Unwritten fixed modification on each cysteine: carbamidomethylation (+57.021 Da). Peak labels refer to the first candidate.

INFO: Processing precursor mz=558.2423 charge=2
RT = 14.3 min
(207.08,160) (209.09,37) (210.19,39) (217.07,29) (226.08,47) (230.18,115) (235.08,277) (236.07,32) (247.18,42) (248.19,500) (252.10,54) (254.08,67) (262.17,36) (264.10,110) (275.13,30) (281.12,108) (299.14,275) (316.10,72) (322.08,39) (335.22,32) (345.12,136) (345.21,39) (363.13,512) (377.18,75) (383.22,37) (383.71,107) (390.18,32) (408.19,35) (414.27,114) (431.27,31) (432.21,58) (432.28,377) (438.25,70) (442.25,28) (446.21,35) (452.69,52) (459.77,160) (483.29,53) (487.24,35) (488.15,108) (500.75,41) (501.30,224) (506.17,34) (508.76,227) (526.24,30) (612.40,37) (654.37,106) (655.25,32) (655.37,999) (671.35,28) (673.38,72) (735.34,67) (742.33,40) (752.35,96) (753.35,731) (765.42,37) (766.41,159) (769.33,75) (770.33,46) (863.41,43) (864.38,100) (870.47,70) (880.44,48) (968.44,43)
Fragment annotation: 248.19 y2 +PK[Label:2H(4)], 335.22 y3 +S, 432.28 y4 +P, 753.35 y7 +PGS[Phospho], 377.18 y7²⁺, 968.44 y9 +SQ, 235.08 b2 +M[Oxidation]S, 363.13 b3 +Q, 230.18 y2-H2O, 414.27 y4-H2O, 501.30 y5-H3PO4, 655.37 y7-H3PO4, 735.34 y7-H2O, 863.41 y8-H2O, 864.38 y8-NH3, 432.21 y8-H2O²⁺, 870.47 y9-H3PO4, 217.07 b2-H2O, 299.14 b3-CH4SO, 345.12 b3-H2O, 207.08 a2, 526.24 precursor-CH4SO²⁺, 322.08 int PGS[Phospho], 506.17 int PGS[Phospho]PS
Top candidate: M[Oxidation]SQPGS[Phospho]PSPK[Label:2H(4)] (high)
Calculated mass: 1114.4668 Da; Share of listed intensity explained: 66%; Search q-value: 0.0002; Protein: Chromodomain-helicase-DNA-binding protein 4 (CHD4, Q14839); Protein positions: 1530-1539; Observed mass: 1114.470 Da

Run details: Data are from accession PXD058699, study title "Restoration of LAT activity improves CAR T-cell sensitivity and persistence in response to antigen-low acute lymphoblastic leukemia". This one is from Homo sapiens. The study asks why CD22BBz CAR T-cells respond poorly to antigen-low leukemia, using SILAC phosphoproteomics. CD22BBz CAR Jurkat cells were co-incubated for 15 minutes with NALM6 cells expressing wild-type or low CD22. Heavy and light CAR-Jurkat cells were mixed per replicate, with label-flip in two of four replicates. Experimental condition: strain: Jurkat (CD22BBz CAR clone) co-incubated with NALM6; material: cells; time: 15 min co-incubation; extract: phosphopeptides (TiO2 and Fe-NTA enrichment); fraction: high pH fraction 11. The protein sample was treated with trypsin for digestion. Peptides were fragmented with HCD and the spectra were recorded on Q Exactive HF-X.